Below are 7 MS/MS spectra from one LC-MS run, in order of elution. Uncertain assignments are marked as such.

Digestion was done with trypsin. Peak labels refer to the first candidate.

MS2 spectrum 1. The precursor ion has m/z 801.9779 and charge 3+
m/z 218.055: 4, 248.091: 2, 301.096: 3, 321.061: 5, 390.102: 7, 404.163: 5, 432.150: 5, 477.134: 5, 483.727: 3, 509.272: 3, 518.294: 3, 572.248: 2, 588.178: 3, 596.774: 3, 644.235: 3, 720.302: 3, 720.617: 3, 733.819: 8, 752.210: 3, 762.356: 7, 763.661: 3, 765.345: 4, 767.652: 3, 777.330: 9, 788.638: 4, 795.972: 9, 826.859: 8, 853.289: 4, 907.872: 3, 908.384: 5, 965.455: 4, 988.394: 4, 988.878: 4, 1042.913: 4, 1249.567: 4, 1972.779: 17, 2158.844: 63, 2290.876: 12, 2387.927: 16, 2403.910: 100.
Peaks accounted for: 518.294 is y4; 762.356 is y6 +DE; 596.774 is y10 2+; 1249.567 is y11 +G; 733.819 is y13 2+ +GC(cam); 777.330 is y14 2+ +S; 826.859 is y15 2+ +V; 1972.779 is y17 +C(cam)C(cam); 2158.844 is y19 +GE; 432.150 is b4; 752.210 is b6 +C(cam)C(cam); 1042.913 is y18-NH3 2+; 795.972 is precursor-H2O 3+; 2403.910 is precursor
Candidate: (cam)-GMGEC(cam)C(cam)VSGC(cam)GDIAMDEENKK - speculative, 35%
Neutral mass: 2402.912 Da

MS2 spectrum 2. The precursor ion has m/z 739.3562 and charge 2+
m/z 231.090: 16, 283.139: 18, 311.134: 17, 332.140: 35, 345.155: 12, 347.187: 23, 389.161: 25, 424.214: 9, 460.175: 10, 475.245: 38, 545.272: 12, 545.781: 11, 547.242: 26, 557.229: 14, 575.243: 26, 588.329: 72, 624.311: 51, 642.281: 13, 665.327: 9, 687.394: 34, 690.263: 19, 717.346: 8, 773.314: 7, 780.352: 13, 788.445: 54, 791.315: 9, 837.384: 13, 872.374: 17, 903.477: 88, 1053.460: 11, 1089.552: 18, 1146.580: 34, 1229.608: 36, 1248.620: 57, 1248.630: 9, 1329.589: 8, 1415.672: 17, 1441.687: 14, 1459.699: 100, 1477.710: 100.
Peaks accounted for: 347.187 is y3 +EAK; 475.245 is y4 +Q; 588.329 is y5 +L; 687.394 is y6 +V; 788.445 is y7 +T; 903.477 is y8 +D; 1089.552 is y9 +W; 545.272 is y9 2+; 1146.580 is y10 +G; 624.311 is y11 2+ +T; 332.140 is b3 +TET; 389.161 is b4 +G; 575.243 is b5 +W; 690.263 is b6 +D; 791.315 is b7 +T; 1229.608 is y11-H2O; 557.229 is b5-H2O; 773.314 is b7-H2O; 872.374 is b8-H2O; 547.242 is a5; 1477.710 is precursor; 460.175 is internal TGWD
Candidate: TETGWDTVLQEAK - firm, 99%
Bond coverage: 9 of 12
Neutral mass: 1476.698 Da
Specificity: one end was not made by the enzyme

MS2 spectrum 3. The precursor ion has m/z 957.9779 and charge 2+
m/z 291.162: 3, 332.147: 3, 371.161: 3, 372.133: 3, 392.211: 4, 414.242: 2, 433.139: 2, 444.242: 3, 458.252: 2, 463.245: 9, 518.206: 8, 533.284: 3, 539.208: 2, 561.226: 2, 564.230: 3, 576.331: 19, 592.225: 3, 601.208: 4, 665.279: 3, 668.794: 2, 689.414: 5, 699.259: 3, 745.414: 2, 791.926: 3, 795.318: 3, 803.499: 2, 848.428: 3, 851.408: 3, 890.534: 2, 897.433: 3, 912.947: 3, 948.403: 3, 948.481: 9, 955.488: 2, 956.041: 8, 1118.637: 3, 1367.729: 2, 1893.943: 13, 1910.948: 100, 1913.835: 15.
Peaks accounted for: 291.162 is y3 +GSK; 392.211 is y4 +T; 463.245 is y5 +A; 576.331 is y6 +L; 689.414 is y7 +I; 1118.637 is y11; 332.147 is b3 +TTE; 518.206 is b5 +GE; 665.279 is b6 +F; 897.433 is y17-NH3 2+
Candidate: TTEGEFETQSLILATGSK with an M+3 precursor - firm, 99%
Bond coverage: 9 of 17
Neutral mass: 1913.941 Da (M+3 peak)

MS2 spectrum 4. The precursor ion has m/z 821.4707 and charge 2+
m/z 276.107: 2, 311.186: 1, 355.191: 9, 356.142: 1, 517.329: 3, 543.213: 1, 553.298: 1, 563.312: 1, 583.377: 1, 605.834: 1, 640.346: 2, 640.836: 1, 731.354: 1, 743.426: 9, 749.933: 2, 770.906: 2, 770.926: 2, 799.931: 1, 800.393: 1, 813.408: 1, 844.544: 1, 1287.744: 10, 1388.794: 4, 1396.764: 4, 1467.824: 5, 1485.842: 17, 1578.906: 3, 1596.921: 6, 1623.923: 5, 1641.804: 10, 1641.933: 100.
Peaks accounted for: 517.329 is y5; 844.544 is y8 +TIL; 1287.744 is y13; 1388.794 is y14 +T; 1485.842 is y15 +P; 743.426 is y15 2+; 355.191 is b3 +(cam)-VPT; 553.298 is b5 +PT; 1396.764 is b14; 1467.824 is y15-H2O; 1641.933 is precursor
Candidate: (cam)-VPTPTGSTTILTAVVK - tentative, 40%
Neutral mass: 1640.927 Da

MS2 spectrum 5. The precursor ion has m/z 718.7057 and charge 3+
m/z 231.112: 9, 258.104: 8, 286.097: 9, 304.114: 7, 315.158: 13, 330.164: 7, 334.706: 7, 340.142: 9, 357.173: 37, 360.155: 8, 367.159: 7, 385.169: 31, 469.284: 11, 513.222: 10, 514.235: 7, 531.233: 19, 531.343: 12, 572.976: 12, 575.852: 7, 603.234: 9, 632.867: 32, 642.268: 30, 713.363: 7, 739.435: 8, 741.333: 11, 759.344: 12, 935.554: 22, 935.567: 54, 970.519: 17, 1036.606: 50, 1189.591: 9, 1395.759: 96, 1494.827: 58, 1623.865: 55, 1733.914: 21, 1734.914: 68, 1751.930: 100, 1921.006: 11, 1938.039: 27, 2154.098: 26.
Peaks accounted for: 531.343 is y5; 334.706 is y6 2+ +H; 739.435 is y7 +A; 935.567 is y9 +PV; 1036.606 is y10 +T; 632.867 is y12 2+ +DL; 1395.759 is y13 +M; 1494.827 is y14 +V; 1623.865 is y15 +E; 1751.930 is y16 +Q; 1938.039 is y18 +SV; 304.114 is b3 +ESS; 531.233 is b5 +VQ; 759.344 is b7 +EV; 1733.914 is y16-H2O; 1734.914 is y16-NH3; 1921.006 is y18-NH3; 286.097 is b3-H2O; 385.169 is b4-H2O; 513.222 is b5-H2O; 642.268 is b6-H2O; 741.333 is b7-H2O; 2154.098 is precursor; 330.164 is internal DLT; 357.173 is internal VQE; 360.155 is internal EVM
Candidate: ESSVQEVMDLTPVAHLSAIK - firm, 99%
Bond coverage: 12 of 19
Neutral mass: 2153.095 Da
Specificity: one end was not made by the enzyme

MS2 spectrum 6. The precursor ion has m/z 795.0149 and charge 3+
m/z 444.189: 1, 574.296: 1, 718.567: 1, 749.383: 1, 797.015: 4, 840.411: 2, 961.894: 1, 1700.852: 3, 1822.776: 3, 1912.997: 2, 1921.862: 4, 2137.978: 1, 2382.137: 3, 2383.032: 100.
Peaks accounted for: 840.411 is y8; 749.383 is y14 2+; 1822.776 is y17 +GD(ca)D; 1921.862 is y18 +V; 444.189 is b4-H2O; 2383.032 is precursor
Candidate: SC(cam)TIVGDDPFAQTITDYVSAGK plus a calcium ion in place of two protons (+37.947 Da), site not determined - tentative, 40%
Neutral mass: 2382.023 Da

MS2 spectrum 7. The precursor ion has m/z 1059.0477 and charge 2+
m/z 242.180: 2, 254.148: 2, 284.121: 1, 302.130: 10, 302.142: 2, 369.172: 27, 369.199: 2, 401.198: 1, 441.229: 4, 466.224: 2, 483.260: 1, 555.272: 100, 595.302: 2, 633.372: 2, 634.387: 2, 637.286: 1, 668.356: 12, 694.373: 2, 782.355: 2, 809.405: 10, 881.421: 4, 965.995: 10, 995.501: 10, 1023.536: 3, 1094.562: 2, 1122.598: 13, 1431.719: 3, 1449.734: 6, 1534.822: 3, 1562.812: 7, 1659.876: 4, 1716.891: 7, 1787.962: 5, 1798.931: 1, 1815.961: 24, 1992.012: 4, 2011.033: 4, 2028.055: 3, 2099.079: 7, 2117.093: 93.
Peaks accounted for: 302.130 is y3 +DPA; 401.198 is y4 +V; 555.272 is y6 +PG; 668.356 is y7 +L; 995.501 is y10 +PTE; 1094.562 is y11 +V; 633.372 is b5; 1023.536 is b8 +NFE; 1122.598 is b9 +V; 1449.734 is b12 +PTE; 1562.812 is b13 +L; 1659.876 is b14 +P; 1716.891 is b15 +G; 1815.961 is b16 +V; 965.995 is b17 2+ +D; 2028.055 is b18 +P; 284.121 is y3-H2O; 1431.719 is b12-H2O; 1798.931 is b16-NH3; 2011.033 is b18-NH3; 1534.822 is a13; 1787.962 is a16; 2117.093 is precursor; 254.148 is internal PGV; 369.172 is internal PGVD; 441.229 is internal PTEL; 466.224 is internal PGVDP; 595.302 is internal PTELPG
Candidate: KIPFFNFEVPTELPGVDPA - firm, 99%
Bond coverage: 10 of 18
Neutral mass: 2116.081 Da
Specificity: one end was not made by the enzyme